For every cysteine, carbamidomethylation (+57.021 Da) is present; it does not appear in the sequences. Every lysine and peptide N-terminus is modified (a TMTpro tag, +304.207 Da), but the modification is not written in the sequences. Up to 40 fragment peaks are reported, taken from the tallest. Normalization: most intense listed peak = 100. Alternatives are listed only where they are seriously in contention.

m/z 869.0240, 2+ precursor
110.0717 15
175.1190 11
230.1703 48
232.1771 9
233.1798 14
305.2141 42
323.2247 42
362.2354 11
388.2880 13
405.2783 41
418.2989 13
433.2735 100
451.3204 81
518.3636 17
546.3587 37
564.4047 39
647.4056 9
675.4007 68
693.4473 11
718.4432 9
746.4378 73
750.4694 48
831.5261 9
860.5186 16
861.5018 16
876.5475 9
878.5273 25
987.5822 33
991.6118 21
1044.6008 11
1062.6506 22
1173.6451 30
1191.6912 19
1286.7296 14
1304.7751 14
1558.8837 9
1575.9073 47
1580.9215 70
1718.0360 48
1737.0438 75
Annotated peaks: [(305.2141, "cleaved tag"), (405.2783, "a1"), (433.2735, "b1"), (451.3204, "y1"), (518.3636, "a2"), (546.3587, "b2"), (564.4047, "y2"), (647.4056, "a3"), (675.4007, "b3"), (693.4473, "y3"), (718.4432, "a4"), (746.4378, "b4"), (750.4694, "y4"), (860.5186, "prec-17^2"), (861.5018, "y5-17"), (878.5273, "y5"), (987.5822, "b6"), (991.6118, "y6"), (1044.6008, "b7"), (1062.6506, "y7"), (1173.6451, "b8"), (1191.6912, "y8"), (1286.7296, "b9"), (1304.7751, "y9"), (1737.0438, "prec")]
Proposed sequence: QIEALQGELK
Certainty: 0.99
Lower-ranked matches: none
PTMs: only the fixed ones | Molecular formula: C65[13C]14H135N15[15N]4O23 | Calculated monoisotopic mass: 1736.0329 Da | Error: +0.3 ppm | Bonds covered: 9 of 9 | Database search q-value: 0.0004 | Protein: Early endosome antigen 1 (EEA1, Q15075) | Organism: Homo sapiens

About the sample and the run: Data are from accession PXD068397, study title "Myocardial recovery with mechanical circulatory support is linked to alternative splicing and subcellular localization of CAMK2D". Sampled organism(s): Homo sapiens. Cleavage enzyme: trypsin. Measurements were performed with Q Exactive HF-X as the instrument. The peak lists were processed by MaxQuant, which moves fragments of known charge to their 1+ m/z.